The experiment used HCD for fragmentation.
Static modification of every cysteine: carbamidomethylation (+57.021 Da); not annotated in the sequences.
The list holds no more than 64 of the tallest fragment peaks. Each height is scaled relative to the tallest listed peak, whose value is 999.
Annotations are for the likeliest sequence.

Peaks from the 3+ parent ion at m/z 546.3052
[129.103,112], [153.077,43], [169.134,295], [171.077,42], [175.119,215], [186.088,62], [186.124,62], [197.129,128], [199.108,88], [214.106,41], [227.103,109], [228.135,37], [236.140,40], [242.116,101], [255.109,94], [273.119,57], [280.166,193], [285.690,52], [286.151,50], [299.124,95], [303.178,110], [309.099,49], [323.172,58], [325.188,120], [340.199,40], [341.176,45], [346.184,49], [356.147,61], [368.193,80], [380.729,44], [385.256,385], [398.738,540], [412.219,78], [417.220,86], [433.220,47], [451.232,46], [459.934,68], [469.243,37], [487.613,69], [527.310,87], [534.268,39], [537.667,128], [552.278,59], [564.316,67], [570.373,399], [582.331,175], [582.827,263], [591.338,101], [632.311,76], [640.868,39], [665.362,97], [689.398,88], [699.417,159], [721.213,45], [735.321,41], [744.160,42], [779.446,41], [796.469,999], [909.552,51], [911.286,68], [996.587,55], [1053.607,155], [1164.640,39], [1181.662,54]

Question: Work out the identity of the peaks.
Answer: 175.119 = y1+, 385.256 = y3+, 570.373 = y5+, 285.690 = y5++, 699.417 = y6+, 796.469 = y7+, 398.738 = y7++, 909.552 = y8+, 996.587 = y9+, 1053.607 = y10+, 527.310 = y10++, 1181.662 = y11+, 591.338 = y11++, 640.868 = y12++, 689.398 = y13++, 459.934 = y13+++, 779.446 = y7-NH3+, 1164.640 = y11-NH3+, 582.331 = y11-H2O++, 582.827 = y11-NH3++, 242.116 = b3-H2O+, 169.134 = int PV-CO, 186.088 = int QG, 186.124 = int GK, 197.129 = int PV, 199.108 = int TP, 227.103 = int PE, 228.135 = int VQ, 255.109 = int QGS-H2O, 273.119 = int QGS, 325.188 = int PVQ, 412.219 = int PEGK, 469.243 = int PVQGS

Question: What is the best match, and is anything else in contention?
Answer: ASTPVQGSIPEGKPLR
Certainty: very strong, 99%